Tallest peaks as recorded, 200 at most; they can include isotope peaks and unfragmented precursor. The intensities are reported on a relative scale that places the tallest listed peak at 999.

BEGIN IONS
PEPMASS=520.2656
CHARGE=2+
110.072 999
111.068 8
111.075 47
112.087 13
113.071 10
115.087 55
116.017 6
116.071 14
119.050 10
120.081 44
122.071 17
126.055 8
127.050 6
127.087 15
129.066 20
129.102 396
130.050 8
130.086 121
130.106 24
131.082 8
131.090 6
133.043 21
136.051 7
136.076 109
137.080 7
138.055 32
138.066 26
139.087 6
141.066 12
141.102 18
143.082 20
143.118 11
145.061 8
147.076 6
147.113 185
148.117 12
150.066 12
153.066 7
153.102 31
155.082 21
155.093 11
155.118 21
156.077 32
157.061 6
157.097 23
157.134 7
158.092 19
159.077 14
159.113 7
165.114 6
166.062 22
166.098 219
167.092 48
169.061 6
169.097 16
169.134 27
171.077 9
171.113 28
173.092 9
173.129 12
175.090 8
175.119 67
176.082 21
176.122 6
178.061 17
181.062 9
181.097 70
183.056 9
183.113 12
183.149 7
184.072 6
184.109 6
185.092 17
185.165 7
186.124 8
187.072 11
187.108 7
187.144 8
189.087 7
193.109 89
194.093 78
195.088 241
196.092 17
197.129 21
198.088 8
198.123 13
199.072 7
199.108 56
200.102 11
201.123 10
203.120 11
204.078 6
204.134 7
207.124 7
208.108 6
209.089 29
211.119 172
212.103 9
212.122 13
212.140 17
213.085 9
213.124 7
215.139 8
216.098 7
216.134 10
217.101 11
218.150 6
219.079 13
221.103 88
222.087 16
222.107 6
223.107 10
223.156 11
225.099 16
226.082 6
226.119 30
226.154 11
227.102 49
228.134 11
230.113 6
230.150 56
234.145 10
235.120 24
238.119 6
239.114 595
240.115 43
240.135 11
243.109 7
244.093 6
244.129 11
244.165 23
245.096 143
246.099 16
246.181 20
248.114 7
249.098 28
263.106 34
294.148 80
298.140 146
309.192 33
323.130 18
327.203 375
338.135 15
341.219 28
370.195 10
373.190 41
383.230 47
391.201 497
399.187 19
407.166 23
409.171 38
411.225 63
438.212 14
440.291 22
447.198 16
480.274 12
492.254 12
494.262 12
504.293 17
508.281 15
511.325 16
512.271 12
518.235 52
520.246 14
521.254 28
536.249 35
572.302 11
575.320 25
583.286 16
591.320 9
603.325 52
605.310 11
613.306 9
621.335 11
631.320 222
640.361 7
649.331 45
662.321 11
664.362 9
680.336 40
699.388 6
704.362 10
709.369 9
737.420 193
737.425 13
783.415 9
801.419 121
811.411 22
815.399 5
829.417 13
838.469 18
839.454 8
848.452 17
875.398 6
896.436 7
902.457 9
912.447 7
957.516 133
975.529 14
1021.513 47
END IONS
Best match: HTPEALPM(ox)K
Match confidence: almost certain, 99%
Not ruled out: none close
PTMs: oxidation on M8
Calculated mass: 1038.5168 Da
Explained intensity: 62%
Bond coverage: 8 of 8
Source protein: Mitochondrial inner membrane protein OXA1L (LOC118274165, A0A2H1WF98)
Protein positions: 331-339
Organism: Spodoptera frugiperda
Observed mass: 1038.517 Da
Order not fixed by the main ion series: none
Peaks accounted for:
H immonium	110.072
H immonium M+1	111.075
y1-H2O	129.102
y1-NH3	130.086
y1-H2O M+1	130.106
y1-NH3 M+1	131.090
y1	147.113
y1 M+1	148.117
internal TP-CO	171.113
internal TP-H2O	181.097
internal TP	199.108
a2	211.119
a2 M+1	212.122
internal PM(ox)-CO	217.101
b2-H2O	221.103
b2-H2O M+1	222.107
internal PE	227.102
y2-CH4SO	230.150
b2	239.114
b2 M+1	240.115
internal PM(ox)	245.096
internal PM(ox) M+1	246.099
y2	294.148
internal PEA	298.140
y3-CH4SO	327.203
y3-H2O	373.190
y3	391.201
internal TPEA	399.187
internal PEAL	411.225
b8-H2O++	438.212
b4-H2O	447.198
internal PEALP	508.281
y5-CH4SO	511.325
b5-H2O	518.235
b5	536.249
y5	575.320
a6	621.335
b6-H2O	631.320
b6	649.331
y6	704.362
y7-CH4SO	737.420
y7	801.419
b8-CH4SO	829.417
y8-CH4SO	838.469
y8	902.457

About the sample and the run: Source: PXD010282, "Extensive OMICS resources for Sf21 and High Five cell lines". Species in the dataset: Spodoptera frugiperda and Trichoplusia ni. Sample conditions: strain: Sf21; material: cells; extract: tryptic peptides, high pH reversed-phase prefractionated; method: MaxQuant Andromeda peak list, HCD FTMS. Proteolysis was carried out with trypsin. Charge deconvolution was applied to those fragments whose charge was readable.